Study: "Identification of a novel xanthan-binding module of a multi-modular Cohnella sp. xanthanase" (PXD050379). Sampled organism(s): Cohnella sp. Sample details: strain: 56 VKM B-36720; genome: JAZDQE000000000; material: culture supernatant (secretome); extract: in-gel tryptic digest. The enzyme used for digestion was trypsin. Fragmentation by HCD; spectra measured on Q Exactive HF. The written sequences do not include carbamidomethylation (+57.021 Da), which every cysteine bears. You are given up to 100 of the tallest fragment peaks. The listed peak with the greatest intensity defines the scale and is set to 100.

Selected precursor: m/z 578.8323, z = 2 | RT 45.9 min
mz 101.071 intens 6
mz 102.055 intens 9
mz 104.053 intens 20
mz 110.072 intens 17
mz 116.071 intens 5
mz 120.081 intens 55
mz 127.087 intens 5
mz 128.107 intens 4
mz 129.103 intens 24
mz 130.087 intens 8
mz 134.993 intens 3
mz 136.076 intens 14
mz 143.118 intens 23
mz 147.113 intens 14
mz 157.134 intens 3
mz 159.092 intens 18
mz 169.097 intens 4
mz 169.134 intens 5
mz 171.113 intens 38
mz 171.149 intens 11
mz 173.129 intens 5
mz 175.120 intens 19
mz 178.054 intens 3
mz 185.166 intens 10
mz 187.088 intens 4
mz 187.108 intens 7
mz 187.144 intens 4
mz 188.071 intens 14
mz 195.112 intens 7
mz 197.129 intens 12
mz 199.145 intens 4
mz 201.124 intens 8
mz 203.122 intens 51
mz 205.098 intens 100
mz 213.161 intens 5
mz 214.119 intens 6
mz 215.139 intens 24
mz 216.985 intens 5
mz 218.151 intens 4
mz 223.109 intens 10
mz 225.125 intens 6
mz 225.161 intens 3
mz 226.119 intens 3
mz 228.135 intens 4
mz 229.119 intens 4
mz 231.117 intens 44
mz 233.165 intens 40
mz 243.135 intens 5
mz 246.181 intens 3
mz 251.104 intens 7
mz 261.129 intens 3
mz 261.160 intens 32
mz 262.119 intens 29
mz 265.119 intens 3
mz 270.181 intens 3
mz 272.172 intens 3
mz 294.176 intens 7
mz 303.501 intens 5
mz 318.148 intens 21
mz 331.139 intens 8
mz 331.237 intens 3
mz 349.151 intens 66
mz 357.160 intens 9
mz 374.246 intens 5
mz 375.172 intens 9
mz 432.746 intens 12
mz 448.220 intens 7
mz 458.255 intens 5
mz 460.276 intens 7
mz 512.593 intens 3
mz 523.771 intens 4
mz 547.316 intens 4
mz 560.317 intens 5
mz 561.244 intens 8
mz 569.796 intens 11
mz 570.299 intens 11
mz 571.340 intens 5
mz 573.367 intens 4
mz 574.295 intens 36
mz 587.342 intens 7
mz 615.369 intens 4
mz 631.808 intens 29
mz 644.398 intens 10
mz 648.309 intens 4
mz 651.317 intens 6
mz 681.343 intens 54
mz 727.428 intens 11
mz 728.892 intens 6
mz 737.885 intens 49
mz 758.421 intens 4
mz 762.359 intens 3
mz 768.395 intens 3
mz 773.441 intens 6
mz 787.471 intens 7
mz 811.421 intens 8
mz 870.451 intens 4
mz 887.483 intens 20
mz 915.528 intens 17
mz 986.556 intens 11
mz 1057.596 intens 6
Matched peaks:
mz,ion
102.055,immonium E
129.103,y1-H2O
130.087,y1-NH3
143.118,a2
147.113,y1
171.113,b2
201.124,y2-NH3
218.151,y2
270.181,b3
331.237,y3
460.276,y4
573.367,y5
644.398,y6
773.441,y7
870.451,y8-NH3
887.483,y8
986.556,y9
1057.596,y10
Possible peptides:
1. VAVNEAIELAK (fairly confident, 90%)
Modified residues: none
Elemental formula: C51H89N13O17
Precursor error: +0.1 ppm
Backbone bonds with an ion: 10 of 10
Residues the ladder does not order: none